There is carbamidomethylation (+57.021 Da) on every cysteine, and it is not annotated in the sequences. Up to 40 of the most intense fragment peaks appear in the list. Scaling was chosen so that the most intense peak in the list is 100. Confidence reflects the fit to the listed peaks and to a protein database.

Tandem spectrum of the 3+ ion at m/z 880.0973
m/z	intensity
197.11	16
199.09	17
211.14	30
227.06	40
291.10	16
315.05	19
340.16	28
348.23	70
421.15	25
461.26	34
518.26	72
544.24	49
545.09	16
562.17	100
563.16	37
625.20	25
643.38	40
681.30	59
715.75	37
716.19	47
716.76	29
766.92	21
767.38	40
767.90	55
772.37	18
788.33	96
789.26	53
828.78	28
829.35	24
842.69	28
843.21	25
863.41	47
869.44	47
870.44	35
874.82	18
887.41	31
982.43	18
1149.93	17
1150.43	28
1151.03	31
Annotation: 562.17 [y5], 788.33 [y7], 887.41 [y8], 716.19 [y13++], 828.78 [y15++], 1150.43 [y21++], 767.38 [y21+++], 842.69 [y23+++], 211.14 [b2], 340.16 [b3], 982.43 [b9], 544.24 [y5-H2O], 869.44 [y8-H2O or y16-H2O++], 545.09 [y5-H2O iso1], 563.16 [y5 iso1], 789.26 [y7 iso1]
Peptide: IPEPGCTKVPEPGCTKVPEPGCTK, probability 0.90
Modified residues: only the fixed ones; Monoisotopic mass: 2637.2601 Da; Mass error: +3.8 ppm; Share of listed intensity explained: 46%; Bond coverage: 8 of 23; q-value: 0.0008; Order not fixed by the main ion series: P4-V9, P10-E11, P12-K16, P18-E19, P20-K24

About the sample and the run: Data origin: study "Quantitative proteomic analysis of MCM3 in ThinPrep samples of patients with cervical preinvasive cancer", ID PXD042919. Source organism: Homo sapiens. The sample: material: cervical cytology cells (ThinPrep liquid-based sample); method: Orbitrap Fusion Lumos, DDA. Proteolytic enzyme: trypsin. The fragment scans are low resolution (about ±0.5 m/z).